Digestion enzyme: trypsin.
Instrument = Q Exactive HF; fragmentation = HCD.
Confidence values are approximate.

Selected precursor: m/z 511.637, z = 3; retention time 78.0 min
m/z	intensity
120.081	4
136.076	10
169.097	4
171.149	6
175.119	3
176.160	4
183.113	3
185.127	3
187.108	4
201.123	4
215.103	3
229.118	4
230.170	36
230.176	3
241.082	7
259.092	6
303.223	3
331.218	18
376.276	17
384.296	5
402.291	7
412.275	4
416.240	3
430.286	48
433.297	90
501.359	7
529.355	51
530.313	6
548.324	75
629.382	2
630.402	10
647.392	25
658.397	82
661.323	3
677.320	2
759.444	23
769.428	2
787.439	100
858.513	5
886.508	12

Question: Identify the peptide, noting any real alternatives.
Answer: [TMT6plex]-TVVQ[Deamidated]EVVDGK[TMT6plex] (0.99)

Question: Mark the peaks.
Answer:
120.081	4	?
136.076	10	?
169.097	4	?
171.149	6	?
175.119	3	?
176.160	4	?
183.113	3	?
185.127	3	?
187.108	4	VD-CO internal
201.123	4	VQ[Deamidated]-CO internal
215.103	3	VD internal
229.118	4	VQ[Deamidated] internal
230.170	36	whole tag
230.176	3	?
241.082	7	Q[Deamidated]E-H2O internal
259.092	6	Q[Deamidated]E internal
303.223	3	a1
331.218	18	b1
376.276	17	y1
384.296	5	?
402.291	7	a2
412.275	4	b2-H2O
416.240	3	?
430.286	48	b2
433.297	90	y2
501.359	7	a3
529.355	51	b3
530.313	6	y3-H2O
548.324	75	y3
629.382	2	y4-H2O
630.402	10	a4
647.392	25	y4
658.397	82	b4
661.323	3	?
677.320	2	?
759.444	23	a5
769.428	2	b5-H2O
787.439	100	b5
858.513	5	a6
886.508	12	b6

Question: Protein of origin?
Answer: Keratin, type I cytoskeletal 20 (KRT20, P35900), residues 402 to 411.

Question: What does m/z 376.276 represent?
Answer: The annotation at m/z 376.276 is y1, which stands for the last residue (K), charge 1+.